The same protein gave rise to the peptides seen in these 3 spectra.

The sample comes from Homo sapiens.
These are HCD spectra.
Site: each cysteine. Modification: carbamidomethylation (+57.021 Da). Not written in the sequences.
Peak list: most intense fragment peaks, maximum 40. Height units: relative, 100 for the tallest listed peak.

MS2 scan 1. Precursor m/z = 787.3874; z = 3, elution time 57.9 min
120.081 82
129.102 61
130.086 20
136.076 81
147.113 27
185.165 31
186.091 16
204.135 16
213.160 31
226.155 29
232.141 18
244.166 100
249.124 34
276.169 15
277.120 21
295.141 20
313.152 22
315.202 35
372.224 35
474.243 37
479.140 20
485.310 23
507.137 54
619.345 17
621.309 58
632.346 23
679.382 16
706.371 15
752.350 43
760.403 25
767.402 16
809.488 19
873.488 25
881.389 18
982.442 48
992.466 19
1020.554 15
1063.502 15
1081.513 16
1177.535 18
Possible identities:
1) KFETLEEDANYFLQM(+15.99)IGAPK | confident
Ions assigned:
- y2+, 244.166
- imm F, 120.081
- imm Y, 136.076
- y1-H2O+, 129.102
- y4+, 372.224
- y3+, 315.202
- FE-CO internal, 249.124
- y2-H2O+, 226.155
- y1+, 147.113
- y8+, 873.488
- y7+, 760.403
- y5+, 485.310
- y6+, 632.346
- FE internal, 277.120
- y1-NH3+, 130.086
- b8+, 992.466
- y8-CH4SO+, 809.488
- b10+, 1177.535
- b5+, 619.345
- y9+, 1020.554
- b9+, 1063.502
- b2+, 276.169

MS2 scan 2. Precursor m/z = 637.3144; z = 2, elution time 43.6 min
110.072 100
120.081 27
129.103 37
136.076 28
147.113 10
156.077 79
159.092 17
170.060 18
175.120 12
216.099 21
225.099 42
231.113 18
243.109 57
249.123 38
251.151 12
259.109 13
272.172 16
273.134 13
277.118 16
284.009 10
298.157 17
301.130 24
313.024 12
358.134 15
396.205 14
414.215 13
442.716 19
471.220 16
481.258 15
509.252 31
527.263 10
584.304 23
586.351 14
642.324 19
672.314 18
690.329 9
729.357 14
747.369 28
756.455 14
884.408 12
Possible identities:
1) EFIHYLLDSH | confident
Ions assigned:
- imm H, 110.072
- y1+, 156.077
- y2+, 243.109
- y2-H2O+, 225.099
- a2+, 249.123
- b4-H2O+, 509.252
- y6+, 747.369
- imm Y, 136.076
- imm F, 120.081
- HY internal, 301.130
- y5+, 584.304
- y7++, 442.716
- b5-H2O+, 672.314
- b2+, 277.118
- y4+, 471.220
- y3+, 358.134
- y6-H2O+, 729.357
- IHY internal, 414.215
- b2-H2O+, 259.109
- HY-CO internal, 273.134
- IH internal, 251.151
- b4+, 527.263
- b5+, 690.329

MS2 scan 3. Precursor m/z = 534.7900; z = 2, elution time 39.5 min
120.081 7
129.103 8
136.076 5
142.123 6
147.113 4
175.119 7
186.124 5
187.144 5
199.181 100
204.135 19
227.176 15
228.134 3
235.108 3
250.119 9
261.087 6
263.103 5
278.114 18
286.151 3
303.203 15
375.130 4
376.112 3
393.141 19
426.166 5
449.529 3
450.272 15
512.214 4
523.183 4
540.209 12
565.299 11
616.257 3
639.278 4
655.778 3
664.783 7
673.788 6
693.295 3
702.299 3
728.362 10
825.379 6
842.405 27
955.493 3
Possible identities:
1) LINYDFVGK | confident
Ions assigned:
- a2+, 199.181
- y7+, 842.405
- y2+, 204.135
- NYD internal, 393.141
- NY internal, 278.114
- y3+, 303.203
- y4+, 450.272
- b2+, 227.176
- NYDF internal, 540.209
- y5+, 565.299
- y6+, 728.362
- NY-CO internal, 250.119
- y1-H2O+, 129.103
- imm F, 120.081
- y7-NH3+, 825.379
- YDF internal, 426.166
- DF internal, 263.103
- y2-H2O+, 186.124
- imm Y, 136.076
- y1+, 147.113
- DF-CO internal, 235.108
- y8+, 955.493
- IN internal, 228.134

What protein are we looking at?
Carbohydrate sulfotransferase 9 (CHST9, Q7L1S5).

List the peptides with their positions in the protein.
EFIHYLLDSH (332-341), LINYDFVGK (361-369), KFETLEEDANYFLQMIGAPK (369-388).

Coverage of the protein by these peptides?
Of the 443 residues in the protein, the peptides cover 38, or 9%.